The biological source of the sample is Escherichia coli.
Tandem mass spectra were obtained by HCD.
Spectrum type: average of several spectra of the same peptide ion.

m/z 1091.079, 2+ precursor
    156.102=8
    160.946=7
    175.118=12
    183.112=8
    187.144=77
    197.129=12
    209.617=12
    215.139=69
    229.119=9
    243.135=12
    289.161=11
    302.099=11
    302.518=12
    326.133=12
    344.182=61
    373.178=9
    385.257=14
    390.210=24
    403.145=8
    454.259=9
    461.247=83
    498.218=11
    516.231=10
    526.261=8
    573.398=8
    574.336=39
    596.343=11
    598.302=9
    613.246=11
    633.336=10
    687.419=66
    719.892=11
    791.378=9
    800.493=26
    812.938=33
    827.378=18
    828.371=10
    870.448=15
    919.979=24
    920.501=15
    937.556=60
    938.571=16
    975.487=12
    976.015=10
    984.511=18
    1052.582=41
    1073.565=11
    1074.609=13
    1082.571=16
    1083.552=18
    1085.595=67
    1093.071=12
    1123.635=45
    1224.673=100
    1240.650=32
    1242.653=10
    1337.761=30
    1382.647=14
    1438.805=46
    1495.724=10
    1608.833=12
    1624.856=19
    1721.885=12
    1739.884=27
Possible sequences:
  TLEVNGETITADHILIATGGR (medium, 70%)
  TIEVNGETITADHILIATGGR (very low, 30%)
Labelled peaks for the first candidate:
    156.102=8 unassigned
    160.946=7 unassigned
    175.118=12 y1
    183.112=8 unassigned
    187.144=77 a2
    197.129=12 b2-H2O
    209.617=12 unassigned
    215.139=69 b2
    229.119=9 int(EV)
    243.135=12 int(LE)
    289.161=11 y3
    302.099=11 unassigned
    302.518=12 unassigned
    326.133=12 unassigned
    344.182=61 b3
    373.178=9 y4-NH3
    385.257=14 unassigned
    390.210=24 y4
    403.145=8 unassigned
    454.259=9 unassigned
    461.247=83 y5
    498.218=11 unassigned
    516.231=10 unassigned
    526.261=8 unassigned
    573.398=8 unassigned
    574.336=39 y6
    596.343=11 unassigned
    598.302=9 unassigned
    613.246=11 unassigned
    633.336=10 unassigned
    687.419=66 y7
    719.892=11 y14 2+
    791.378=9 unassigned
    800.493=26 y8
    812.938=33 y16 2+
    827.378=18 b8-NH3
    828.371=10 b8-NH3 isotope
    870.448=15 unassigned
    919.979=24 unassigned
    920.501=15 unassigned
    937.556=60 y9
    938.571=16 y9 isotope
    975.487=12 unassigned
    976.015=10 unassigned
    984.511=18 unassigned
    1052.582=41 y10
    1073.565=11 unassigned
    1074.609=13 unassigned
    1082.571=16 precursor-NH3 2+
    1083.552=18 unassigned
    1085.595=67 unassigned
    1093.071=12 unassigned
    1123.635=45 y11
    1224.673=100 y12
    1240.650=32 unassigned
    1242.653=10 unassigned
    1337.761=30 y13
    1382.647=14 unassigned
    1438.805=46 y14
    1495.724=10 unassigned
    1608.833=12 unassigned
    1624.856=19 y16
    1721.885=12 y17-NH3
    1739.884=27 unassigned